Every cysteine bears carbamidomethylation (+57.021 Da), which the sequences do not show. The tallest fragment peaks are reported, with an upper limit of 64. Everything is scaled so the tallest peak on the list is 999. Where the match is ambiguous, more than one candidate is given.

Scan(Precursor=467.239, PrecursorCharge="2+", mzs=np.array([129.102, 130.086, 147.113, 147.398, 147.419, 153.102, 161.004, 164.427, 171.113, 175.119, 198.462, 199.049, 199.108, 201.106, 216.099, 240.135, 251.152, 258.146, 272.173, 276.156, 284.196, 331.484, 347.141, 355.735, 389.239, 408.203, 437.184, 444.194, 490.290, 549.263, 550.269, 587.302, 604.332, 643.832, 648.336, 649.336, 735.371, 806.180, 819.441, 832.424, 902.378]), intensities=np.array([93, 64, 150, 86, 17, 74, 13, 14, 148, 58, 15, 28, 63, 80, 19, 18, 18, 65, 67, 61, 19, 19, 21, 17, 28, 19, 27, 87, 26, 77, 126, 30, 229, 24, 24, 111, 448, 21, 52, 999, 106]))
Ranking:
1. TPMNTLEK (99%)
Modifications: none
Chemical formula: C39H68N10O14S
Monoisotopic mass: 932.4637 Da
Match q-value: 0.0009
Stretches of unproven order: none
Explained peaks:
129.102,y1-H2O
130.086,y1-NH3
147.113,y1
171.113,a2
199.108,b2
216.099,int NT
258.146,y2-H2O
276.156,y2
347.141,int MNT
389.239,y3
408.203,y7-NH3^2
444.194,b4
490.290,y4
587.302,y5-NH3
604.332,y5
735.371,y6
832.424,y7

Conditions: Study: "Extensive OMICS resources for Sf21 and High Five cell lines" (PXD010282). The study's record names Spodoptera frugiperda and Trichoplusia ni. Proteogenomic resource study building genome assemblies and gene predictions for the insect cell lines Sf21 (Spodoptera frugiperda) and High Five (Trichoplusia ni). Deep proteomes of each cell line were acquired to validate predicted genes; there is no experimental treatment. Sample details: strain: High Five; material: cells; extract: tryptic peptides, high pH reversed-phase prefractionated; method: MaxQuant Andromeda peak list, HCD FTMS. Digest: trypsin. These are deconvoluted peaks, so an ion of higher charge, the precursor included, can appear at its 1+ m/z.